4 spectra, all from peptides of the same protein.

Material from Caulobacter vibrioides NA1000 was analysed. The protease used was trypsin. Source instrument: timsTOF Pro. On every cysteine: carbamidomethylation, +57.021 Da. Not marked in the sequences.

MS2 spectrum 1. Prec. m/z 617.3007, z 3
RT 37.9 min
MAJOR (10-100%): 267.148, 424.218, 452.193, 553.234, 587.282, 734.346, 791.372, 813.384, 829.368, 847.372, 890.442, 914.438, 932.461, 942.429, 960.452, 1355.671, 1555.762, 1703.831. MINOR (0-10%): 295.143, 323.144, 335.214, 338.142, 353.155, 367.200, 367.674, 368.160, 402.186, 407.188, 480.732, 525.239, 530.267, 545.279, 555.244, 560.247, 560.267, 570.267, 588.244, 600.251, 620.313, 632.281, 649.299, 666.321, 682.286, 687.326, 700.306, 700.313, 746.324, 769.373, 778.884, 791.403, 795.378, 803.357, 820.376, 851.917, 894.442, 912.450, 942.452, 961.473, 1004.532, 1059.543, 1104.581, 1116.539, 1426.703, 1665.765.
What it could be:
  FFEAHNTLVGFYGYGK	99%
Peak assignments: 367.200 is y3 | 424.218 is y4 | 587.282 is y5 | 734.346 is y6 | 367.674 is y6(2+) | 791.372 is y7 | 890.442 is y8 | 1104.581 is y10 | 1355.671 is y12 | 1555.762 is y14 | 851.917 is y15(2+) | 295.143 is b2 | 632.281 is b5 | 746.324 is b6 | 847.372 is b7 | 960.452 is b8 | 480.732 is b8(2+) | 1059.543 is b9 | 530.267 is b9(2+) | 1116.539 is b10 | 1426.703 is b12 | 407.188 is y4-NH3 | 769.373 is y14-H2O(2+) | 829.368 is b7-H2O | 942.452 is b8-H2O | 267.148 is a2 | 932.461 is a8 | 323.144 is int. AHN | 353.155 is int. HNT | 368.160 is int. GFY

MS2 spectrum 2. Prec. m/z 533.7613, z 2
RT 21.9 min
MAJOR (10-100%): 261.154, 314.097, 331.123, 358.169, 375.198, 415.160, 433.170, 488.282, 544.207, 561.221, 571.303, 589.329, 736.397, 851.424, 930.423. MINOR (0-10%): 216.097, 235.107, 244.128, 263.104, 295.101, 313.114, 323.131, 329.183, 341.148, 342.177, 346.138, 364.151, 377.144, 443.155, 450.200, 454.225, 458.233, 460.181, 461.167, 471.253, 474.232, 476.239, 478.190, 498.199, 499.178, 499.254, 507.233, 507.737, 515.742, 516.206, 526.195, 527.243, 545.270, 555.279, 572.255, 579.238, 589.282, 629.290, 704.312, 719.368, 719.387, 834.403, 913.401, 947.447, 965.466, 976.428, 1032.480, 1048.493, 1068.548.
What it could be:
  TNDFTINNK	99%
Peak assignments: 261.154 is y2 | 375.198 is y3 | 488.282 is y4 | 589.329 is y5 | 736.397 is y6 | 851.424 is y7 | 965.466 is y8 | 216.097 is b2 | 331.123 is b3 | 478.190 is b4 | 579.238 is b5 | 244.128 is y2-NH3 | 358.169 is y3-NH3 | 471.253 is y4-NH3 | 719.368 is y6-NH3 | 834.403 is y7-NH3 | 947.447 is y8-H2O | 474.232 is y8-H2O(2+) | 313.114 is b3-H2O | 314.097 is b3-NH3 | 460.181 is b4-H2O | 461.167 is b4-NH3 | 450.200 is a4 | 235.107 is int. DF-CO | 263.104 is int. DF | 329.183 is int. TIN | 342.177 is int. INN | 346.138 is int. DFT-H2O | 364.151 is int. DFT | 377.144 is int. NDF

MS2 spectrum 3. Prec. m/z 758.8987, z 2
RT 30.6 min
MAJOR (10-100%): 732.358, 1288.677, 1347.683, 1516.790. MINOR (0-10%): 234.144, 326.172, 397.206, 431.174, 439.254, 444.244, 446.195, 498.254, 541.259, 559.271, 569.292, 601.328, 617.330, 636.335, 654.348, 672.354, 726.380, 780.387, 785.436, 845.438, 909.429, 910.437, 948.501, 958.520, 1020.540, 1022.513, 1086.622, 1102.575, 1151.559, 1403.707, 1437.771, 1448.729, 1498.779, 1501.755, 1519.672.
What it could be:
  LDSDKLIYATYSK	99%
Peak assignments: 234.144 is y2 | 397.206 is y3 | 498.254 is y4 | 569.292 is y5 | 732.358 is y6 | 845.438 is y7 | 958.520 is y8 | 1086.622 is y9 | 601.328 is y10(2+) | 1288.677 is y11 | 1403.707 is y12 | 431.174 is b4 | 559.271 is b5 | 672.354 is b6 | 785.436 is b7 | 948.501 is b8 | 541.259 is b5-H2O | 654.348 is b6-H2O | 1102.575 is b10-H2O | 1516.790 is p | 444.244 is int. SDKL

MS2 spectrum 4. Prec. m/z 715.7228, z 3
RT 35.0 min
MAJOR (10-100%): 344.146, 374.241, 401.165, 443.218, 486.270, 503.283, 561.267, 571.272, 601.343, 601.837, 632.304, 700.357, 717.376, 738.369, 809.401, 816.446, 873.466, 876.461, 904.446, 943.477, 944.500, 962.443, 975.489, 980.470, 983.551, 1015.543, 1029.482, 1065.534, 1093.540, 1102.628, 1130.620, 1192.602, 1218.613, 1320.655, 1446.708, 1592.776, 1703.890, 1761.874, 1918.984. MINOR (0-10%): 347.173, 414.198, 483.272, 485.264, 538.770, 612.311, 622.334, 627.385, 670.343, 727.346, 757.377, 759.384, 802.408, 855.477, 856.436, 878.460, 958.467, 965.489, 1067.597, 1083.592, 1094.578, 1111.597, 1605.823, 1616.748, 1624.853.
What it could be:
  IITNKPSTAGFAAGVDVELNK	99%
Peak assignments: 374.241 is y3 | 503.283 is y4 | 717.376 is y6 | 816.446 is y7 | 873.466 is y8 | 944.500 is y9 | 1015.543 is y10 | 1703.890 is y17 | 1918.984 is y19 | 983.551 is b10 | 1130.620 is b11 | 485.264 is y4-H2O | 700.357 is y6-NH3 | 856.436 is y8-NH3 | 483.272 is b10-H2O(2+) | 1624.853 is b17-H2O | 1102.628 is a11 | 344.146 is int. DVE | 347.173 is int. AGFA | 414.198 is int. PSTAG | 561.267 is int. PSTAGF
Likely co-fragmented peptide: EYVGHGHTVIVQSGAGLGAGYADDVYVK, charge 4, m/z 716.36; its peaks: 738.369 is y6 | 809.401 is y7 | 1029.482 is y9 | 1093.540 is b10 | 1192.602 is b11 | 1592.776 is b16

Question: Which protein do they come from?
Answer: TonB-dependent receptor (CCNA_03227, A0A0H3CB54).

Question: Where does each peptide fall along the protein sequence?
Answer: IITNKPSTAGFAAGVDVELNK (167-187), TNDFTINNK (241-249), FFEAHNTLVGFYGYGK (473-488), LDSDKLIYATYSK (531-543).

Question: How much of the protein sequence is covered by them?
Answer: 59 of its 796 residues (7%).